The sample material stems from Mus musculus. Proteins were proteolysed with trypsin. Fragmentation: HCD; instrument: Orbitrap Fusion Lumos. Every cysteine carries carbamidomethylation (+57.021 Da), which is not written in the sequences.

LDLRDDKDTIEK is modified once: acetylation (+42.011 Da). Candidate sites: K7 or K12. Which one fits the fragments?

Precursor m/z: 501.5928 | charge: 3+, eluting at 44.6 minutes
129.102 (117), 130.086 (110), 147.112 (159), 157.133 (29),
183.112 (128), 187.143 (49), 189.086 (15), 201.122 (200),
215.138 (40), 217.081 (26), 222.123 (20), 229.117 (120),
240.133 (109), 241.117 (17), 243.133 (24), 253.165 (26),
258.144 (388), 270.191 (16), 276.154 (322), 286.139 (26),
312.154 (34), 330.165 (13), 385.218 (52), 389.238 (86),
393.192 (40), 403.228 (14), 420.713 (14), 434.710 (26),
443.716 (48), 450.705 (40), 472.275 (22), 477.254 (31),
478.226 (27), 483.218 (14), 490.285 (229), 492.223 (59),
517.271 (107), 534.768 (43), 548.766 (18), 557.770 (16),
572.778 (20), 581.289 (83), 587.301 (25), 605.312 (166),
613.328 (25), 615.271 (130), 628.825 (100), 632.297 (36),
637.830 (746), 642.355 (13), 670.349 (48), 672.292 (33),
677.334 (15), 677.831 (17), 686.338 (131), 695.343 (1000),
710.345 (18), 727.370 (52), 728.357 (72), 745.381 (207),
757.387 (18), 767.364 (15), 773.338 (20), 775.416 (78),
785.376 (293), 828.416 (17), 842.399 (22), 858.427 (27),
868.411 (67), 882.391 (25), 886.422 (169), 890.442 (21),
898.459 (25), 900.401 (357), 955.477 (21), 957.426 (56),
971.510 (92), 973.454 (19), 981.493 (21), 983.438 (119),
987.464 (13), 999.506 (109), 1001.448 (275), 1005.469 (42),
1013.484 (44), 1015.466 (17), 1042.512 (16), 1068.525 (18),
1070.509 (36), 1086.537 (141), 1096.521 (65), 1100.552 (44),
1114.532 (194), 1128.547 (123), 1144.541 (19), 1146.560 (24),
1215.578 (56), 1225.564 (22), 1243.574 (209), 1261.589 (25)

y2 at 276.154, y4 at 490.285 and b9 at 1114.532 will fit K7 but will not fit K12. Position of the modification: K7. Written out: LDLRDDK[Acetyl]DTIEK.

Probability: 90%
Marked peaks: {"129.10": "y1-H2O", "130.09": "y1-NH3", "147.11": "y1", "187.14": "internal TI-CO", "189.09": "internal DT-CO", "201.12": "a2", "215.14": "internal TI", "217.08": "internal DT", "229.12": "b2", "243.13": "internal IE", "258.14": "y2-H2O", "270.19": "internal LR", "276.15": "y2", "286.14": "internal DK[Acetyl]", "312.15": "internal DTI-H2O", "330.17": "internal DTI", "385.22": "internal DLR", "389.24": "y3", "472.28": "y4-H2O", "490.29": "y4", "548.77": "b9-H2O++", "557.77": "b9++", "572.78": "y9-NH3++", "581.29": "y9++", "587.30": "y5-H2O", "605.31": "y5", "613.33": "b5", "628.83": "y10-H2O++", "637.83": "y10++", "686.34": "y11-H2O++", "695.34": "y11++", "710.35": "b6-H2O", "728.36": "b6", "775.42": "y6", "890.44": "y7", "898.46": "b7", "987.46": "y8-H2O", "1005.47": "y8", "1013.48": "b8", "1086.54": "a9", "1096.52": "b9-H2O", "1114.53": "b9", "1144.54": "y9-NH3"}